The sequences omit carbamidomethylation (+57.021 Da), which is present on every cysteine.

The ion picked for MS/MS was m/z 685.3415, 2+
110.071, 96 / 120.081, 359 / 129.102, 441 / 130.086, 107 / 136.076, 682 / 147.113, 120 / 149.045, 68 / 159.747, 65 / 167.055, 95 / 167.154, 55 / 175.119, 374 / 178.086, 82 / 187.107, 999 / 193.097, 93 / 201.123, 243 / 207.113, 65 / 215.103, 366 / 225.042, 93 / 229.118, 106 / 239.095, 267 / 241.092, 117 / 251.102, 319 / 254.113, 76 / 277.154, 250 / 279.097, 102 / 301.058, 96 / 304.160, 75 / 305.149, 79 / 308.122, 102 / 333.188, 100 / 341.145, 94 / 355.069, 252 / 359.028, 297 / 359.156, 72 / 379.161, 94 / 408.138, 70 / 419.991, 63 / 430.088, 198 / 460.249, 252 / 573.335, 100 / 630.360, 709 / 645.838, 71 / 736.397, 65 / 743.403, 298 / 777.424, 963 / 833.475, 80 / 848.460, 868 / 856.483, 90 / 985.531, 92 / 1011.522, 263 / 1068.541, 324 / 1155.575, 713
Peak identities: y1 = 175.119, y2 = 304.160, y4 = 460.249, y5 = 573.335, y6 = 630.360, y7 = 777.424, y8 = 848.460, y9 = 1011.522, y10 = 1068.541, y11 = 1155.575, b2 = 215.103, b4 = 359.156, b4-18 = 341.145, a2 = 187.107, int(VE-28) = 201.123, int(VE) = 229.118, int(SGY) = 308.122, int(SGYA) = 379.161, immonium F = 120.081, immonium Y = 136.076
ID: DVSGYAFGLGVER 99%
Mass error: +0.8 ppm
Matched intensity: 64%
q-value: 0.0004

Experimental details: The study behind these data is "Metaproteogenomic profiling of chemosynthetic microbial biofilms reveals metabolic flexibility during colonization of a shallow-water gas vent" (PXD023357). Recorded for this sample: organism: microbial mat metagenome (Epsilon- and Gammaproteobacteria); material: filamentous microbial biofilm; setting: shallow-water marine gas vent, about 3 m depth; extract: total protein, Laemmli buffer and urea, in-gel trypsin digest; method: label-free nanoLC-MS/MS, C18, Q Exactive HF, data-dependent acquisition. The digesting enzyme was trypsin.